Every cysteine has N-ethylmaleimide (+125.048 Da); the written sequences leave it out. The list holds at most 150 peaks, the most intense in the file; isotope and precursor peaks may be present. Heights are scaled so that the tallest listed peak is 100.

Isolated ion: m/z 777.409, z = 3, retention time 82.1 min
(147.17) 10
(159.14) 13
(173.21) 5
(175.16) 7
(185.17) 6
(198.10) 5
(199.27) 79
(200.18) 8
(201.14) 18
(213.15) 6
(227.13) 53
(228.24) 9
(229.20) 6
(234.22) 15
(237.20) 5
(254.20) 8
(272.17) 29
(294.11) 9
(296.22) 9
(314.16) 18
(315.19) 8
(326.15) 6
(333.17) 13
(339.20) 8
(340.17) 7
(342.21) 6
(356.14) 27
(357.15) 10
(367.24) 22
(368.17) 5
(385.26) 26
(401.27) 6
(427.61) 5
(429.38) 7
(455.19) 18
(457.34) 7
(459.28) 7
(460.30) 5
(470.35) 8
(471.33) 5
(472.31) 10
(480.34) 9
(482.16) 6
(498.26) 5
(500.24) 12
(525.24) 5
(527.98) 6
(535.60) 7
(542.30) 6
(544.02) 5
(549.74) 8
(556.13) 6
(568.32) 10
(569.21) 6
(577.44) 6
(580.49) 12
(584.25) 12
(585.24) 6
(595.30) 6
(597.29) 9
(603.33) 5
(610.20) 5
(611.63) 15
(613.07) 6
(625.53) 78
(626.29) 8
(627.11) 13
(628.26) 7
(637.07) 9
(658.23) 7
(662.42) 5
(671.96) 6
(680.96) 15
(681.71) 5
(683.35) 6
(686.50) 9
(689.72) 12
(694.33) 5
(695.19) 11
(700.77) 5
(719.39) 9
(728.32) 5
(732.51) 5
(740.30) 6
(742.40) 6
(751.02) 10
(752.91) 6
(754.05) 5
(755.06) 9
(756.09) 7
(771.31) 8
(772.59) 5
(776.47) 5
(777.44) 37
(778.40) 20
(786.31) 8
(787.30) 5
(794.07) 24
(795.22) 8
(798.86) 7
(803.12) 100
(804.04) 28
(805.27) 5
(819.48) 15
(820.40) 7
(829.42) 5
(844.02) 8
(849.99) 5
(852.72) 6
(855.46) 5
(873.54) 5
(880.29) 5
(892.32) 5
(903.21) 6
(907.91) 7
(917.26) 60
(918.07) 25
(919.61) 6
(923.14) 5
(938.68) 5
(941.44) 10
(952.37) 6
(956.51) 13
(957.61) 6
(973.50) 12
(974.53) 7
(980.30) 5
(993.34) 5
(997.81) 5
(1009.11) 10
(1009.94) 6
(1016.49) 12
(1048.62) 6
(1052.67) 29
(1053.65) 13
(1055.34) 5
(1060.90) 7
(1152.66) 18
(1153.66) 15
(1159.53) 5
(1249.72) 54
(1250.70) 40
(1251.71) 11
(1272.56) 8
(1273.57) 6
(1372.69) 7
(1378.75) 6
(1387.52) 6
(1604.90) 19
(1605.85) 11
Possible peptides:
* LLSALCPEEPPVHSSAQIVSK 0.99
Mods: only the fixed ones | Molecular formula: C103H168N26O33S | Theoretical neutral mass: 2329.1988 Da | Share of listed intensity explained: 45% | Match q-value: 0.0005 | Protein: Translation initiation factor eIF2B subunit gamma (EIF2B3, Q9NR50) | Location: 329-349 | Species: Homo sapiens | Stretches of unproven order: P7-E8, P11-V12, S15-I18
Marked peaks:
y15^2+ 803.12
a2 199.27
y12^2+ 625.53
y16^2+ 917.26
y12 1249.72
b2 227.13
y12 isotope 1250.70
y19^2+ 1052.67
b4 385.26
y15-H2O^2+ 794.07
y15 1604.90
y11 1152.66
b3 314.16
y11 isotope 1153.66
y2 234.22
y13-H2O^2+ 680.96
y8 819.48
y9 956.51
y3 333.17
y17^2+ 973.50
y13^2+ 689.72
y15 isotope 1605.85
y18^2+ 1009.11
y1 147.17
b5-H2O 480.34
b3-H2O 296.22
y8 isotope 820.40
y13 1378.75
y9 isotope 957.61
b8 952.37
b5 498.26
y7 732.51

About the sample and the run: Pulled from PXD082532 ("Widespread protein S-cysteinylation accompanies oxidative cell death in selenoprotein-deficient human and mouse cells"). The study covers Homo sapiens and Mus musculus. Recorded for this sample: extract: in-gel tryptic digest. The protease here was trypsin. These are HCD spectra acquired on Orbitrap Fusion Lumos. The fragment scans are low resolution (about ±0.5 m/z).